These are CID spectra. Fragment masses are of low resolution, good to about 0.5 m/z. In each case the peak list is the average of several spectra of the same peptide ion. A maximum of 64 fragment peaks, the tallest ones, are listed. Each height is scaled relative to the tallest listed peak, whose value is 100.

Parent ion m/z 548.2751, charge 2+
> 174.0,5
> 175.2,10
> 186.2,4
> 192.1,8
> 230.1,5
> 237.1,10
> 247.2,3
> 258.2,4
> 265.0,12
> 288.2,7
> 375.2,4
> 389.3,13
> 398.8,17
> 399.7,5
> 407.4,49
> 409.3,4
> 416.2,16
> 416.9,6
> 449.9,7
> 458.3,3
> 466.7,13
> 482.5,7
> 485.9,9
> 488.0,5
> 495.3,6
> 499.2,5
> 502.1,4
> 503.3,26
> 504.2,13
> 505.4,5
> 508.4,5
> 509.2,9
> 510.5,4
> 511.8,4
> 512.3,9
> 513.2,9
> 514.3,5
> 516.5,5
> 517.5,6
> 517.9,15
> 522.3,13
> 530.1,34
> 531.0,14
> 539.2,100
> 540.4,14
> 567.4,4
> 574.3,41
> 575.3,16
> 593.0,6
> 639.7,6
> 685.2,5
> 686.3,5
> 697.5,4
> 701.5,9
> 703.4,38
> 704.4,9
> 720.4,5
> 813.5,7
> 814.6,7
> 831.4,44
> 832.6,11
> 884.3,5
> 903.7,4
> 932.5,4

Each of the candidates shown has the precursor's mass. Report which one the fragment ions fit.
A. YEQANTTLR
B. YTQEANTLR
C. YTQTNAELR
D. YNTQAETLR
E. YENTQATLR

Option B. b and y ions matched to peaks: 5 for A, 13 for B, 10 for C, 7 for D and 7 for E.

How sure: near certain
Peak annotations: 175.2 y1; 288.2 y2; 389.3 y3; 503.3 y4; 574.3 y5; 703.4 y6; 831.4 y7; 416.2 y7²⁺; 932.5 y8; 466.7 y8²⁺; 265.0 b2; 522.3 b4; 686.3 y6-NH3; 813.5 y7-H2O; 407.4 y7-H2O²⁺; 247.2 b2-H2O; 375.2 b3-H2O; 237.1 a2; 539.2 precursor-H2O²⁺; 704.4 y6 isotope; 832.6 y7 isotope